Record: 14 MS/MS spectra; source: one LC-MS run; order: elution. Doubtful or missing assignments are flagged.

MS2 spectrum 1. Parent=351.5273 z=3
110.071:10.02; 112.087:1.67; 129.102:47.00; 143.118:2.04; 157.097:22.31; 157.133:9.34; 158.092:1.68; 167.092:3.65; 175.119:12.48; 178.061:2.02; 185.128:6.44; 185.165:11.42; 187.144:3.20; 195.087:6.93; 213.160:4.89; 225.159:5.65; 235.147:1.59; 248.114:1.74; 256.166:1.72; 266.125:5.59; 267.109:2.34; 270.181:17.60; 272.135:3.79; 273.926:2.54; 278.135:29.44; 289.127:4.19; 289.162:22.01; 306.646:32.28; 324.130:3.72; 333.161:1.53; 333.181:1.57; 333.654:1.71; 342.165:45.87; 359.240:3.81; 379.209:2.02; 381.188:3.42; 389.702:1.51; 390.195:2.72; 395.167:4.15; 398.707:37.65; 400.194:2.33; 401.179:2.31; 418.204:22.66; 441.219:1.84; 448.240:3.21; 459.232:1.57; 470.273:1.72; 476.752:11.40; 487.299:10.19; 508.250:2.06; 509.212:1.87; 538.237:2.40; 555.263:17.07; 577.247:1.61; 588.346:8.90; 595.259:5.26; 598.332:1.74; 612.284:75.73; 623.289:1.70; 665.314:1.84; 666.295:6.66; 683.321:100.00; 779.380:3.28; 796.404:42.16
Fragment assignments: none made
What it could be: unassigned

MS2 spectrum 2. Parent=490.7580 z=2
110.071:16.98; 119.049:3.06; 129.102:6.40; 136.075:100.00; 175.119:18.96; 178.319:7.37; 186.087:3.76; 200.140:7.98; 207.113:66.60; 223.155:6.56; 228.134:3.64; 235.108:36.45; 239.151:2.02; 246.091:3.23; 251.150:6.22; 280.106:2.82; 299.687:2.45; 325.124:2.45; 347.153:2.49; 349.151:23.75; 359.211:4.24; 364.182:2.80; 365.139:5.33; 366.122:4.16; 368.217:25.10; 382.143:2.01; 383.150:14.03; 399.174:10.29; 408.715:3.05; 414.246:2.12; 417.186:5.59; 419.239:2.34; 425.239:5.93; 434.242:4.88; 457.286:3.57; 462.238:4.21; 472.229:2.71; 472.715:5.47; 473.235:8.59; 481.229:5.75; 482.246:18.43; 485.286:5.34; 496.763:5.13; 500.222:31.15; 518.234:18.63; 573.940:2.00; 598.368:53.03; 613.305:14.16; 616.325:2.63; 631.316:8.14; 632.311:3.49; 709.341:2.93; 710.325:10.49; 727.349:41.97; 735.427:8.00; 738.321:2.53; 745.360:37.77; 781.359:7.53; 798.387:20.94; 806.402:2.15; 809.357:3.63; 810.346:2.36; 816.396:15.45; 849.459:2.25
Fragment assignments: 175.119 -> y1, 598.368 -> y5, 299.687 -> y5^2, 735.427 -> y6, 368.217 -> y6^2, 425.239 -> y7^2, 246.091 -> b2, 383.150 -> b3, 806.402 -> b7, 365.139 -> b3-H2O, 366.122 -> b3-NH3, 482.246 -> precursor-NH3^2, 110.071 -> Imm-H
What it could be:
#1 MNHPNIVR (doubtful)

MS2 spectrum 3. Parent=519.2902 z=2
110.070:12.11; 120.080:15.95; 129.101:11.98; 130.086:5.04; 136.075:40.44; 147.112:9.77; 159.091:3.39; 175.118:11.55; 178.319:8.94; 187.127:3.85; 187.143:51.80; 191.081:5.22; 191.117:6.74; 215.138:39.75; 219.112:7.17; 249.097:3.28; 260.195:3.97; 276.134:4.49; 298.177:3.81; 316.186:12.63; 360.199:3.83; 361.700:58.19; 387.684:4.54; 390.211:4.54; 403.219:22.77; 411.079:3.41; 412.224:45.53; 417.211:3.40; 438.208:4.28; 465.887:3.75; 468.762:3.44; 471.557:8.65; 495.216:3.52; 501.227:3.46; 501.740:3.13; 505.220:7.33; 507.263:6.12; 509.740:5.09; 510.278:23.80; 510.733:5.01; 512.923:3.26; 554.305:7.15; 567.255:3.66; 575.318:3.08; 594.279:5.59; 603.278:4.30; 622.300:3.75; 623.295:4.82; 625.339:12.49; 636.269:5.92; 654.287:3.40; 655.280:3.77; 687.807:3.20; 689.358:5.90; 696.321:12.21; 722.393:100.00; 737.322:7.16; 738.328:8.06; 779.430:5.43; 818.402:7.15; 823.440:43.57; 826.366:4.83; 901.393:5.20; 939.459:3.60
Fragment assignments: none made
What it could be: not identified

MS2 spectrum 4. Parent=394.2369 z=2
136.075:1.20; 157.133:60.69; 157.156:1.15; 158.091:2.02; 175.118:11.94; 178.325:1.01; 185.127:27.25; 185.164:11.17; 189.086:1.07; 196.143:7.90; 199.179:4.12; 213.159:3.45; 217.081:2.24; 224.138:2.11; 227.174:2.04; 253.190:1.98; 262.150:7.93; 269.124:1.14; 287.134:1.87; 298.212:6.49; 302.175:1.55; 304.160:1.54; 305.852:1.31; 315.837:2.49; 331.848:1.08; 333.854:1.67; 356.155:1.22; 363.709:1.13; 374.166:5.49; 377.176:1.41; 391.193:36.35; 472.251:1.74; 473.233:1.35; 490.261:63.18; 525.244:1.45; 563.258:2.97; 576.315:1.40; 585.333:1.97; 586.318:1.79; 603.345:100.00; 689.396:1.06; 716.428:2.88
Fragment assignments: 175.118 -> y1, 304.160 -> y2, 391.193 -> y3, 490.261 -> y4, 603.345 -> y5, 302.175 -> y5^2, 716.428 -> y6, 185.127 -> b2, 298.212 -> b3, 158.091 -> y1-NH3, 287.134 -> y2-NH3, 374.166 -> y3-NH3, 472.251 -> y4-H2O, 473.233 -> y4-NH3, 585.333 -> y5-H2O, 586.318 -> y5-NH3, 157.133 -> a2, 185.164 -> LV-CO internal, 189.086 -> SE-CO internal, 199.179 -> LL-CO internal, 213.159 -> LV internal, 217.081 -> SE internal, 227.174 -> LL internal
What it could be:
#1 ALLVSER (fairly confident)

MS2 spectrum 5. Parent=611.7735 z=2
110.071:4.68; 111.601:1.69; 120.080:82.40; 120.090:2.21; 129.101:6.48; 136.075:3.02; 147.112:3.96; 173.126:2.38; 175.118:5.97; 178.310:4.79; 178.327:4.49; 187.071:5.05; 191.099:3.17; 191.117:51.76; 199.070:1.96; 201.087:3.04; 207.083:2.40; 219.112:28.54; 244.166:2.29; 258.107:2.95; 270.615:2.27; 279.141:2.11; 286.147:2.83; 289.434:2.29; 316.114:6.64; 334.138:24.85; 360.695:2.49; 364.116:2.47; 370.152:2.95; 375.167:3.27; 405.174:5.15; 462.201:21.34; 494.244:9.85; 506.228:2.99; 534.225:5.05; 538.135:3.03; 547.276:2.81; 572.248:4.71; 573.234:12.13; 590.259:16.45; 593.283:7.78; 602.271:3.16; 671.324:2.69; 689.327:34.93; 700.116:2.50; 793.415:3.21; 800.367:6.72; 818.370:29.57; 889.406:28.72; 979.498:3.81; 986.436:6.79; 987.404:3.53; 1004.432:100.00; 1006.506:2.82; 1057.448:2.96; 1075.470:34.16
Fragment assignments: none made
What it could be: unidentified

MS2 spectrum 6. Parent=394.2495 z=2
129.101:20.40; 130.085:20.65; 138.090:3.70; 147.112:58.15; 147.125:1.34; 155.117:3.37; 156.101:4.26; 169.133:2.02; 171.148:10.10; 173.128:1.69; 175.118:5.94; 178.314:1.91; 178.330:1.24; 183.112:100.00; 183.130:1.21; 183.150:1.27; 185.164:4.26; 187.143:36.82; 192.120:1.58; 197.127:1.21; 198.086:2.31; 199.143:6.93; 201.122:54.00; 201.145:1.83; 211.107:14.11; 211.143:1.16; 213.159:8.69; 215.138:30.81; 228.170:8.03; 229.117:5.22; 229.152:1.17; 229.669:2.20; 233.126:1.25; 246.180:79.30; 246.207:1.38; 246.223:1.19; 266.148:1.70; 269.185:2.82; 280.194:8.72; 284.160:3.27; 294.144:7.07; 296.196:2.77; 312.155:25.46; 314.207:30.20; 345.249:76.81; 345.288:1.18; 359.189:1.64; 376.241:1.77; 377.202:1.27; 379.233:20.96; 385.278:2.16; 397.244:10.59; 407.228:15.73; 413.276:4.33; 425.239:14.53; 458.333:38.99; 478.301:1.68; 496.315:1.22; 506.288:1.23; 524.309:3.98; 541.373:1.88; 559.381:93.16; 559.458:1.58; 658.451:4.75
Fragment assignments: 147.112 -> y1, 246.180 -> y2, 345.249 -> y3, 458.333 -> y4, 229.669 -> y4^2, 559.381 -> y5, 280.194 -> y5^2, 658.451 -> y6, 229.117 -> b2, 129.101 -> y1-H2O, 130.085 -> y1-NH3, 228.170 -> y2-H2O, 229.152 -> y2-NH3, 541.373 -> y5-H2O, 211.107 -> b2-H2O, 312.155 -> b3-H2O, 425.239 -> b4-H2O, 524.309 -> b5-H2O, 201.122 -> a2, 171.148 -> VV-CO internal, 185.164 -> LV-CO internal, 187.143 -> TL-CO internal, 197.127 -> TL-H2O internal, 199.143 -> VV internal, 213.159 -> LV internal, 215.138 -> TL internal, 296.196 -> VTL-H2O internal, 314.207 -> VTL internal, 413.276 -> VTLV internal
What it could be:
#1 EVTLVVK (confident)

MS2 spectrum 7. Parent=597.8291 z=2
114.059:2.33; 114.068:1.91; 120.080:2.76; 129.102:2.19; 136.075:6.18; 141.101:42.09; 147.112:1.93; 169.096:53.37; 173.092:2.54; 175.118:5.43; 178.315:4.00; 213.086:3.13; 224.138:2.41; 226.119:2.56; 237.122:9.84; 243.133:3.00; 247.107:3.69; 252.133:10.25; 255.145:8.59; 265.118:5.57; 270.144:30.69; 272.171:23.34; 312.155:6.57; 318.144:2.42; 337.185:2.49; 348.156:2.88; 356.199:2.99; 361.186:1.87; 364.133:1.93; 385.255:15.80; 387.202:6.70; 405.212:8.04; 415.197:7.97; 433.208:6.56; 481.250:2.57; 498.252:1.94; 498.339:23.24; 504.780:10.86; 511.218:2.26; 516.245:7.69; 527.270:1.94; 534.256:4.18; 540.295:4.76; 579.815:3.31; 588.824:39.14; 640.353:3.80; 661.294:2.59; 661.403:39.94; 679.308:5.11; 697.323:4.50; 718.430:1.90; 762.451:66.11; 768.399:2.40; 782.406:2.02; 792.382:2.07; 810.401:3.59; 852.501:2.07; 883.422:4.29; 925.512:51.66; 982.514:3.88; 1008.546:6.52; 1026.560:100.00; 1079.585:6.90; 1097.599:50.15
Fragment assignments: none made
What it could be: no peptide assigned

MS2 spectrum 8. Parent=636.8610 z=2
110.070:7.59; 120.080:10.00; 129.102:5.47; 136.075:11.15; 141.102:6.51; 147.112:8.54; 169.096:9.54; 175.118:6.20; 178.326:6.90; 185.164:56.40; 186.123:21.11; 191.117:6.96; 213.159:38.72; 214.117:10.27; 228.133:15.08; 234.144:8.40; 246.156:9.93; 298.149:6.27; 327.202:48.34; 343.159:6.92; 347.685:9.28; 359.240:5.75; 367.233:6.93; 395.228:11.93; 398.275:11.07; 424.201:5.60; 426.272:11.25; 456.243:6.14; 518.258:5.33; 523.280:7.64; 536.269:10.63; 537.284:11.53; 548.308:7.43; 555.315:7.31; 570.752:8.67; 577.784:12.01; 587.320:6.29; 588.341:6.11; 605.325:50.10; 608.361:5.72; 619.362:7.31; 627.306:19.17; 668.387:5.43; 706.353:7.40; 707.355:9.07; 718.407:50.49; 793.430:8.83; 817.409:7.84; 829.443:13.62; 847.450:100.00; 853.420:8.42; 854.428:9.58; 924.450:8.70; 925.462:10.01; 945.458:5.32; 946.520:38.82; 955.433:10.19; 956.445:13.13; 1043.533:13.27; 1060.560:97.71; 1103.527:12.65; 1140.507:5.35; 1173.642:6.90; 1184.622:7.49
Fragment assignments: none made
What it could be: not identified

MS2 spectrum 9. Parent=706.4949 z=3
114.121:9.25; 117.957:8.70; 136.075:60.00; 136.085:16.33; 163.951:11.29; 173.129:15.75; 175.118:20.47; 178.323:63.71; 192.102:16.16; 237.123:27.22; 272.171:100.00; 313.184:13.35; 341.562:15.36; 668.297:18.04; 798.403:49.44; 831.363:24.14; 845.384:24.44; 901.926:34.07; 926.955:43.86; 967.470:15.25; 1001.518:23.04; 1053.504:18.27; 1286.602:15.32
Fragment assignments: none made
What it could be: no reliable match

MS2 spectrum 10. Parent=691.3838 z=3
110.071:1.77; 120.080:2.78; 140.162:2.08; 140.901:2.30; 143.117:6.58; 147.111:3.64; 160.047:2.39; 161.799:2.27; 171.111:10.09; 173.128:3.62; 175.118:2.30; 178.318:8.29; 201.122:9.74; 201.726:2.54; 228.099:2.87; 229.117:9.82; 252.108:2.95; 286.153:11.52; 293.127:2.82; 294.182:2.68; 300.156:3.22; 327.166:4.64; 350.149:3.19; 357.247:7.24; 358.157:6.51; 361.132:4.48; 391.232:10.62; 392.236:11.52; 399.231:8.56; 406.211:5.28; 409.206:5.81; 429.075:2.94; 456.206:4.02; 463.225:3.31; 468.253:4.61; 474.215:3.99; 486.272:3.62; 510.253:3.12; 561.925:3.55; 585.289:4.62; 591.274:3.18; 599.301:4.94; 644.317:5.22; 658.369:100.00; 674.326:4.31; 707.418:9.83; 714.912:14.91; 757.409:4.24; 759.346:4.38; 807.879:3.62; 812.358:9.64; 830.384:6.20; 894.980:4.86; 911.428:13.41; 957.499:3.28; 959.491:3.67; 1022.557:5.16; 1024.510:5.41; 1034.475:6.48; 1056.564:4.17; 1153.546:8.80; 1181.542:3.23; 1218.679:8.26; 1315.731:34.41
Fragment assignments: none made
What it could be: none found

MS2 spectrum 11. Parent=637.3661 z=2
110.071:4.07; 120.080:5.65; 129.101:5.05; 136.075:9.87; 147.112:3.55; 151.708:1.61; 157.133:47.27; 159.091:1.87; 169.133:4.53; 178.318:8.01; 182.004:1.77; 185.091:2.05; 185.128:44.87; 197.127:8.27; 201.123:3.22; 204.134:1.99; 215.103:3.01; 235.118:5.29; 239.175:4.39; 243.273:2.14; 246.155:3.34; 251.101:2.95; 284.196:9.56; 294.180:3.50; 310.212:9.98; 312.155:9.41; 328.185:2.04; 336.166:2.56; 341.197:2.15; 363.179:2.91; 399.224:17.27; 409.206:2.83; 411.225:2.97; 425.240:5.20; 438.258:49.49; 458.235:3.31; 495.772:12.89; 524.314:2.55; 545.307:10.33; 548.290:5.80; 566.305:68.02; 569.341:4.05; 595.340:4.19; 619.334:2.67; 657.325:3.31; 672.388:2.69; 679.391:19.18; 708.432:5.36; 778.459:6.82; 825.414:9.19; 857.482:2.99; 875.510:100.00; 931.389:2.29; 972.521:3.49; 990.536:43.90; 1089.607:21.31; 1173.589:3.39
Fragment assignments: none made
What it could be: none found

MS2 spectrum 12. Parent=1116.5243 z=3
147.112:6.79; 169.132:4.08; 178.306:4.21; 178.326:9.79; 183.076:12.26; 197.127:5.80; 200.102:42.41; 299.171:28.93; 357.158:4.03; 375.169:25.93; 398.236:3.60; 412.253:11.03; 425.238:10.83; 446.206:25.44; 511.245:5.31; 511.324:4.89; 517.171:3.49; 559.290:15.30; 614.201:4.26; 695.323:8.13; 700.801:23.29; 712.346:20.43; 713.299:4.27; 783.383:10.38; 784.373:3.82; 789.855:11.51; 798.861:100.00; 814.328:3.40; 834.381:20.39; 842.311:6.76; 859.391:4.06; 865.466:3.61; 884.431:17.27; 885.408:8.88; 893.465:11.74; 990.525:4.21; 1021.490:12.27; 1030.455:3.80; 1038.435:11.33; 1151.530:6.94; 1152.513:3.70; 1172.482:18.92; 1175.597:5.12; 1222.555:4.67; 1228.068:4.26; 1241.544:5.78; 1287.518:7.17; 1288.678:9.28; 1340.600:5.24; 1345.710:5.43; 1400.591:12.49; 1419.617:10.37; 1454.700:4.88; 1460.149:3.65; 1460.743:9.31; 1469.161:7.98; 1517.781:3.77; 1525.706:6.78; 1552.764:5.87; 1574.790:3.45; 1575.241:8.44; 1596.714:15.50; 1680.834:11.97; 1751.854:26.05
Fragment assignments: none made
What it could be: no peptide assigned

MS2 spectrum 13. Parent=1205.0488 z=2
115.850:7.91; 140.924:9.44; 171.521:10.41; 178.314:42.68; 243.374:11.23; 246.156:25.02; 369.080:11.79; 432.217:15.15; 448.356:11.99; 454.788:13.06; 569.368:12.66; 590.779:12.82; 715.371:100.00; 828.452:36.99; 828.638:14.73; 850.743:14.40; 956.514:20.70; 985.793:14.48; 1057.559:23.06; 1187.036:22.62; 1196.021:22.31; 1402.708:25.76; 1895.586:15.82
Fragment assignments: none made
What it could be: none found

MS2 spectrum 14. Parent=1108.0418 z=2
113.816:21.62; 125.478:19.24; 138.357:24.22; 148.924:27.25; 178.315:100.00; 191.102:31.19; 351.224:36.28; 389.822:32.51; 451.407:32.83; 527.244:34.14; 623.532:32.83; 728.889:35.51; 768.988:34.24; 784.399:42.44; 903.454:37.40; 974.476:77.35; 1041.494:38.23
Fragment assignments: 191.102 -> y2, 903.454 -> y10, 974.476 -> y11, 1041.494 -> b10
What it could be:
#1 VAEPMEIEAASIAPTGESVAATA (tentative)

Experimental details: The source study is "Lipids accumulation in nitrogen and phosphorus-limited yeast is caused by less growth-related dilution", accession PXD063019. The study covers Yarrowia lipolytica and Rhodotorula toruloides. Recorded for this sample: strain: IFO0880; material: cells; method: label-free data-dependent acquisition, Orbitrap Fusion Lumos. Enzyme used for proteolysis: trypsin. Which fragmentation method? HCD.